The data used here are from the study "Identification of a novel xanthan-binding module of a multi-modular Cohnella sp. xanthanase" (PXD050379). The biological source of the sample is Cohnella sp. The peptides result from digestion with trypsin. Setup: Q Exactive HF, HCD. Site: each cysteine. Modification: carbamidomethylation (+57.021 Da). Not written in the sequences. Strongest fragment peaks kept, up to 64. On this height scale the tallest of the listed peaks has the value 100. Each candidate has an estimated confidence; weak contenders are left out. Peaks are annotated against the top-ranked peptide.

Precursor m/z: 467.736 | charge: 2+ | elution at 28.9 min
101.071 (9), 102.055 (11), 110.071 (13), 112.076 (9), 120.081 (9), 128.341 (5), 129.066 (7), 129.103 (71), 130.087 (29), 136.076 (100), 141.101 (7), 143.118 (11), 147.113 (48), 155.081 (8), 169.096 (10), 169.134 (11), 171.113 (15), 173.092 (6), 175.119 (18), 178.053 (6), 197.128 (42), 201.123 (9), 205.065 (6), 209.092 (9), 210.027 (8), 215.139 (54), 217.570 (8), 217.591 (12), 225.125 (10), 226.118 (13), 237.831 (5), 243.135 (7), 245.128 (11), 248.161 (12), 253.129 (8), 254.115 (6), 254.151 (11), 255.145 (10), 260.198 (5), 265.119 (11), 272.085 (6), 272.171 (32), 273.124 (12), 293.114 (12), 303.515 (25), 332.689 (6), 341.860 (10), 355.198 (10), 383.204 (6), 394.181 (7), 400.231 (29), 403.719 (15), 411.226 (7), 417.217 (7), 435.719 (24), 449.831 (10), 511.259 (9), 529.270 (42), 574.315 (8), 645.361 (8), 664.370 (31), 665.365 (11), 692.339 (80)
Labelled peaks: y1 +R at 175.119, y2 +P at 272.171, y3 +Q at 400.231, y4 +E at 529.270, y5 +Y at 692.339, b2 +EI at 243.135, y2-17 at 255.145, y3-17 at 383.204, y4-18 at 511.259, b2-18 at 225.125, a1 at 102.055, a2 at 215.139, imm Q at 101.071, imm Y at 136.076
Proposed sequence: EIYEQPR, probable, 95%
Modified residues: none | Elemental formula: C41H63N11O14 | Theoretical neutral mass: 933.4556 Da | Explained intensity: 39% | Backbone bonds with an ion: 5 of 6 | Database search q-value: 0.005 | Protein: Glutamine--fructose-6-phosphate aminotransferase [isomerizing] (glmS, A0ABT6T9G9) | Location: 255-261 | Residues whose order the peaks leave open: E1-I2